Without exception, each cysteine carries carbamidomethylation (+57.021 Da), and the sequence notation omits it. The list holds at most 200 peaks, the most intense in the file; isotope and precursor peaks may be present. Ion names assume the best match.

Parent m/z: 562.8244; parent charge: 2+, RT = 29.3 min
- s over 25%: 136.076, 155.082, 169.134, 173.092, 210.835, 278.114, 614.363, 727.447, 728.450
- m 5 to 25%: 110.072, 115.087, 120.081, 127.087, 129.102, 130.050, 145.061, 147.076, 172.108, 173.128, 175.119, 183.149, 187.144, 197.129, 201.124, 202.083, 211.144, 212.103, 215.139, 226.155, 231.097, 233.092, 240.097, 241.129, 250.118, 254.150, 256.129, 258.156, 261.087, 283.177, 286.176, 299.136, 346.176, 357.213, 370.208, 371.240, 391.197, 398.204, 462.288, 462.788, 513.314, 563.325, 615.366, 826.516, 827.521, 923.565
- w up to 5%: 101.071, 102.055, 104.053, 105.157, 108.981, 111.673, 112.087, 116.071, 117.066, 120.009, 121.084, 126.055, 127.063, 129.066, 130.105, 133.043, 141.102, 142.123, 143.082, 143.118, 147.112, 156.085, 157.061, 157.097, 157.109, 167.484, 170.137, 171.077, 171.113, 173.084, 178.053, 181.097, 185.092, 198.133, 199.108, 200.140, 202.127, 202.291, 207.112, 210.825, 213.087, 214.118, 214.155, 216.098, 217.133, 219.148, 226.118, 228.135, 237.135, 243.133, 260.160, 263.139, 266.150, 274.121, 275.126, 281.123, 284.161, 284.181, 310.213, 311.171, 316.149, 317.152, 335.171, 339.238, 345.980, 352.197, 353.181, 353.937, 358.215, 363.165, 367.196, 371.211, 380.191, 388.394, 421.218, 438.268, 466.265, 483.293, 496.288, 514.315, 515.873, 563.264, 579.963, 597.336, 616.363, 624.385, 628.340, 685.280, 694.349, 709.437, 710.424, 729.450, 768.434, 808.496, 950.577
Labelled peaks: y1 +Q at 147.076, y2 +L at 260.160, y3 +P at 357.213, y4 +R at 513.314, y5 +T at 614.363, y6 +L at 727.447, y7 +V at 826.516, y8 +P at 923.565, y8^2 at 462.288, b2 +SG at 145.061, b3 +G at 202.083, b4 +P at 299.136, b5 +V at 398.204, b8 +LTR at 768.434, y1-H2O at 129.066, y1-NH3 at 130.050, y2-NH3 at 243.133, y4-NH3 at 496.288, y5-NH3 at 597.336, y6-H2O at 709.437, y6-NH3 at 710.424, b4-H2O at 281.123, b5-H2O at 380.191, a2 at 117.066, a5 at 370.208, int GGP at 212.103, int GPV at 254.150, int PVL at 310.213, int GGPV at 311.171, int LTR at 371.240, Imm-Q at 101.071, Imm-R-NH3 at 112.087, y3 13C at 358.215, a5 13C at 371.211, y8^2 13C at 462.788, y4 13C at 514.315, y5 13C at 615.366, y6 13C at 728.450, y6 13C2 at 729.450, y7 13C at 827.521
Candidate peptides:
* SGGPVLTRPLQ | 0.99
Monoisotopic mass: 1123.6350 Da
Error: -0.6 ppm
Cleavages seen: 9 of 10
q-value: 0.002
Measured neutral mass: 1123.634 Da
Termini: one end was not made by the enzyme
Residues the ladder does not order: S1-G2

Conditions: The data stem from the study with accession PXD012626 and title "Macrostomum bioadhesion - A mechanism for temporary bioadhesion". Sample origin: Macrostomum lignano. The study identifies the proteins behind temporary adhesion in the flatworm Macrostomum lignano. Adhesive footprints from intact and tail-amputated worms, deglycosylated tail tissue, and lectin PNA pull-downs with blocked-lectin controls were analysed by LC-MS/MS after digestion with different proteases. Sample details: strain: DV1. Proteins were subjected to digestion with trypsin. The instrument in this experiment was Q Exactive; ions were fragmented by HCD.